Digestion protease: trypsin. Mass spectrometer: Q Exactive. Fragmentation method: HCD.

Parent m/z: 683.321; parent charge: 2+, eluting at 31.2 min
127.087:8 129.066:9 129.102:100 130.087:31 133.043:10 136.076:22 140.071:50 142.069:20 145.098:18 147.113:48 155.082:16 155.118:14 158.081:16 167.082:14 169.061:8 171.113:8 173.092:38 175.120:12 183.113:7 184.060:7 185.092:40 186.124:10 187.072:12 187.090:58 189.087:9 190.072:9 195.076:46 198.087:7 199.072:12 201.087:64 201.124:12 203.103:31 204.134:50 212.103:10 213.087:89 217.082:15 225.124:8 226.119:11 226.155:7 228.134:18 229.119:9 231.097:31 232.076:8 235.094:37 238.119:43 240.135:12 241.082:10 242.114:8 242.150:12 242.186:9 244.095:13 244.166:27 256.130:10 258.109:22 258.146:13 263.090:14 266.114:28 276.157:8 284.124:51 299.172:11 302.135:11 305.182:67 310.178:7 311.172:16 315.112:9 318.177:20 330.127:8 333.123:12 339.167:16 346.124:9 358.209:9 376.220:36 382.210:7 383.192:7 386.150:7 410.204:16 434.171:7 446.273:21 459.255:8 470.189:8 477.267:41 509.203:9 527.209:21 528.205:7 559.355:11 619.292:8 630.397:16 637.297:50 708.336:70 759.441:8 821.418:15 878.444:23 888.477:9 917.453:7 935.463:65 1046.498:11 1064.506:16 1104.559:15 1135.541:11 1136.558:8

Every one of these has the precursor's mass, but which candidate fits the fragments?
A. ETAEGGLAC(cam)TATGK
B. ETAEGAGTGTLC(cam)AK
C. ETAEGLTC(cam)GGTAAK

It's A: ETAEGGLAC(cam)TATGK. Matched b and y ions by option: 14 for A, 7 for B and 7 for C.

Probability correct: 99%
Peak annotations: 129.102 y1-H2O; 130.087 y1-NH3; 133.043 C(cam) immonium; 147.113 y1; 186.124 y2-H2O; 203.103 a2; 204.134 y2; 213.087 b2-H2O; 228.134 internal GGL; 231.097 b2; 242.150 internal GLA; 244.095 internal EGG; 258.109 internal AEG; 284.124 b3-H2O; 299.172 internal GGLA; 302.135 b3; 305.182 y3; 315.112 internal AC(cam)T-H2O; 333.123 internal AC(cam)T; 358.209 y4-H2O; 376.220 y4; 434.171 internal C(cam)TAT; 459.255 y5-H2O; 470.189 b5-H2O; 477.267 y5; 527.209 b6-H2O; 619.292 y6-H2O; 637.297 y6; 708.336 y7; 821.418 y8; 878.444 y9; 917.453 y10-H2O; 935.463 y10; 1046.498 y11-H2O; 1064.506 y11; 1135.541 y12